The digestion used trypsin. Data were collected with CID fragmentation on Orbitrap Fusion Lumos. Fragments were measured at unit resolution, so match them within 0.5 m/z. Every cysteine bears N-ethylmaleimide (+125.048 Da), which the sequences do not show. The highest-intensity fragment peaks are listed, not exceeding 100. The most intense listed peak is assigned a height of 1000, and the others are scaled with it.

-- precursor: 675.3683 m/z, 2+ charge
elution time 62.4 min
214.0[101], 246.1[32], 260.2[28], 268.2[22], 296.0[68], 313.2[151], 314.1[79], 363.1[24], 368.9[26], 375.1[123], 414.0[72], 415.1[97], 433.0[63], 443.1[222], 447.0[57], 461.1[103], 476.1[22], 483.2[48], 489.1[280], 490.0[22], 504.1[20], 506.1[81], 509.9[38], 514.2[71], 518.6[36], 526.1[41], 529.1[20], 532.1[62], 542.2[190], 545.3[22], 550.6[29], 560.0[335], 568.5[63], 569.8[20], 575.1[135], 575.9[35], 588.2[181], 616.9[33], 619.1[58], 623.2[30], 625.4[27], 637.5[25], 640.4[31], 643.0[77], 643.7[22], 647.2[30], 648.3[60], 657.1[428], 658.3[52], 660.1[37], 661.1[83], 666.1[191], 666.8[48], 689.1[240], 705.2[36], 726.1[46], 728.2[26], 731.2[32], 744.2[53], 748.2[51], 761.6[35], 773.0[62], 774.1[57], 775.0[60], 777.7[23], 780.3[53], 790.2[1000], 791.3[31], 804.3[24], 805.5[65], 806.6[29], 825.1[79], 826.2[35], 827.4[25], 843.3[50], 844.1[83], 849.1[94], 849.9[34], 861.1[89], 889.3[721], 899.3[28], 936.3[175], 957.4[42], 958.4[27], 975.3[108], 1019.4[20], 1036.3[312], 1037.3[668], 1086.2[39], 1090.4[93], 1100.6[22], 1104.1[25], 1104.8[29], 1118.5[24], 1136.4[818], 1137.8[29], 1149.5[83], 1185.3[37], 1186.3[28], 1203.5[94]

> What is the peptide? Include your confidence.
EALFVTTVNEVK [0.99]

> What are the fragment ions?
y7+ = 790.2, y8+ = 889.3, b5+ = 560.0, y9+ = 1036.3, y4+ = 489.1, y6+ = 689.1, b4-H2O+ = 443.1, p-H2O++ = 666.1, b5-H2O+ = 542.2, y5+ = 588.2, y10++ = 575.1, y3+ = 375.1, b9+ = 975.3, b4+ = 461.1, b11+ or y11-NH3+ = 1203.5, b8+ = 861.1, y10+ = 1149.5, b6+ = 661.1, b3-H2O+ = 296.0, a4+ = 433.0, a5+ = 532.1, b7-H2O+ = 744.2, b8-H2O+ = 843.3, b9-H2O+ = 957.4, y2+ = 246.1, y7+ iso1 = 791.3, y4+ iso1 = 490.0, y9-NH3+ = 1019.4

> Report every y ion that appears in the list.
y2, y3, y4, y5, y6, y7, y8, y9 and y10.